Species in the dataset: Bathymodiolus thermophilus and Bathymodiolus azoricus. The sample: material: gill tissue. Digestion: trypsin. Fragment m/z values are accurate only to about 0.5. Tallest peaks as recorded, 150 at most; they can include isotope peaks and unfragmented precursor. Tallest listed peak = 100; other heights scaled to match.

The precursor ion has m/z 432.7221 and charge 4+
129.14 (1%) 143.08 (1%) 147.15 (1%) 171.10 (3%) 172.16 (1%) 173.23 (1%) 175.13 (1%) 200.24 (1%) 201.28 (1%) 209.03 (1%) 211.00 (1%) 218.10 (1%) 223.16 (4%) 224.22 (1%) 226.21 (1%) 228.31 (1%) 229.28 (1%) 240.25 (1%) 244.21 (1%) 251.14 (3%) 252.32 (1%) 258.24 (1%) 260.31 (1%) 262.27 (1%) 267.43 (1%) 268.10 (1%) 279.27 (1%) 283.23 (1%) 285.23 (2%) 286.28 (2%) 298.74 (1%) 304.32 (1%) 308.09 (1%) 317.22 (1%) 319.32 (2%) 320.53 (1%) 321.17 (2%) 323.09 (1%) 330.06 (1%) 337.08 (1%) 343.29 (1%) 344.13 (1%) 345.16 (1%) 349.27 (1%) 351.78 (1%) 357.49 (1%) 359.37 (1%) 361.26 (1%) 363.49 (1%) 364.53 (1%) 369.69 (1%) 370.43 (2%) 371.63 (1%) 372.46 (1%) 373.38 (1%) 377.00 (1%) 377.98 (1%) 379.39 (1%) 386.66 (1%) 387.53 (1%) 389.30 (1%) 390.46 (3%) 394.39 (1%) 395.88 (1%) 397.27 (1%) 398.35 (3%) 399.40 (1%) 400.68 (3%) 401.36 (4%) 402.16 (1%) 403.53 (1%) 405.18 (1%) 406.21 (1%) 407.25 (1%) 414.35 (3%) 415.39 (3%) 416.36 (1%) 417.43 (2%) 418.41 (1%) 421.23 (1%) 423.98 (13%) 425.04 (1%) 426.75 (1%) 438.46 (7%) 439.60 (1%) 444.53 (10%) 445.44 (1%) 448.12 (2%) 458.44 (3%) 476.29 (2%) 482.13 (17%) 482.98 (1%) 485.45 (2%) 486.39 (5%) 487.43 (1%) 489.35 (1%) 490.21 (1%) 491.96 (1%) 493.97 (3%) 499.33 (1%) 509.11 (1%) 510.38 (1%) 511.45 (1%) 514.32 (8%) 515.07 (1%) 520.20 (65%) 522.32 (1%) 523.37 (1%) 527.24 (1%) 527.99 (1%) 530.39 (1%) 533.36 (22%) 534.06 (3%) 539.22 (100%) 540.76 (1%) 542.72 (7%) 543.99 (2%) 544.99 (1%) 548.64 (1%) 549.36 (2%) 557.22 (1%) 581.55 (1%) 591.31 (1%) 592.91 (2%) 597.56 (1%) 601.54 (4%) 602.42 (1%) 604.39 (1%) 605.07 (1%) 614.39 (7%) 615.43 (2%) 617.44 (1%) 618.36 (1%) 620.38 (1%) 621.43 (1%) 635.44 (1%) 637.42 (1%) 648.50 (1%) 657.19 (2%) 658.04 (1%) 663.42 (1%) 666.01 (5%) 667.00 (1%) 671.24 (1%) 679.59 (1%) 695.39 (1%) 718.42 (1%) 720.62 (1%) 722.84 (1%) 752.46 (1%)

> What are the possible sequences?
LGNIENTADKDRPER 0.99

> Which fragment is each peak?
b_2 (171.10), b_4 (398.35), b_4 iso1 (399.40), y_11^3 (444.53), y_7^2 (458.44), y_12^3 (482.13), y_8^2 (493.97), y_13^3 (520.20), y_14-H2O^3 or y_14-NH3^3 (533.36), y_14^3 (539.22), y_10^2 (601.54), y_11^2 (666.01)

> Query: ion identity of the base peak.
For m/z 539.22, the assignment is y_14^3: the last 14 residues (GNIENTADKDRPER), charge 3+.

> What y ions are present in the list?
y7, y8, y10, y11, y12, y13 and y14.

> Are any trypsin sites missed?
1, namely after K10.